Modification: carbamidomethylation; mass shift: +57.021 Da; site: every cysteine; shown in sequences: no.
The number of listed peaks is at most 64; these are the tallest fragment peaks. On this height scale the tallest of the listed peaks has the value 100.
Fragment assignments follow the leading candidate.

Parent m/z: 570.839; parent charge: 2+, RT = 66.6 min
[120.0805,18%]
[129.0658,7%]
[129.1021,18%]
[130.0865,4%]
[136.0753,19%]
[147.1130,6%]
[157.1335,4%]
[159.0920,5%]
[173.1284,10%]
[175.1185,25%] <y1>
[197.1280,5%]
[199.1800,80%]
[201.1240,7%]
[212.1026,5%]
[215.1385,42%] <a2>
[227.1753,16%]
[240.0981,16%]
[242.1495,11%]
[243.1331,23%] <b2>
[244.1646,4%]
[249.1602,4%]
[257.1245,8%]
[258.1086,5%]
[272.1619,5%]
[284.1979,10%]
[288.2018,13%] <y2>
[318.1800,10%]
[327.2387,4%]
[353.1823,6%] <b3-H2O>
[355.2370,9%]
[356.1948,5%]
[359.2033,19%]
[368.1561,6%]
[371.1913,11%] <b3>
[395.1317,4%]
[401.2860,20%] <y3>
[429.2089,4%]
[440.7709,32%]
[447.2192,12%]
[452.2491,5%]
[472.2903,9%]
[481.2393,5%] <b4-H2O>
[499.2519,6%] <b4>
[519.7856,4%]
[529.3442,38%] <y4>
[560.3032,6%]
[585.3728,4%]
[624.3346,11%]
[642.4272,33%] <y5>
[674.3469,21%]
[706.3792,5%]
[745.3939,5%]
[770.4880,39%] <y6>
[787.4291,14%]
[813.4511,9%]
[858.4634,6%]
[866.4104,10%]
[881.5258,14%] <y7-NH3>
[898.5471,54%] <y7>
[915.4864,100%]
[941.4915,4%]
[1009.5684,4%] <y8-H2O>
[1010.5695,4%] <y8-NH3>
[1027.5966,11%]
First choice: LEQQIQLIR (confidence 0.99)
Formula: C50H89N15O15 | Monoisotopic mass: 1139.6663 Da | Matched intensity: 36% | Bonds covered: 7 of 8 | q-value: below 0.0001 | Source protein: Rac GTPase-activating protein 1 (Racgap1, G3HX62) | Residues: 97-105 | Residues the ladder does not order: L1-E2

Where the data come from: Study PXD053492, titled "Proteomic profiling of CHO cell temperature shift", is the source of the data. organism=Cricetulus griseus. Experimental condition: strain: CHO-K1 (monoclonal antibody producing); material: cells; medium: SFM-II; treatment: 37 °C (no shift). Proteolytic enzyme: trypsin. Data were collected with HCD fragmentation on Orbitrap Eclipse.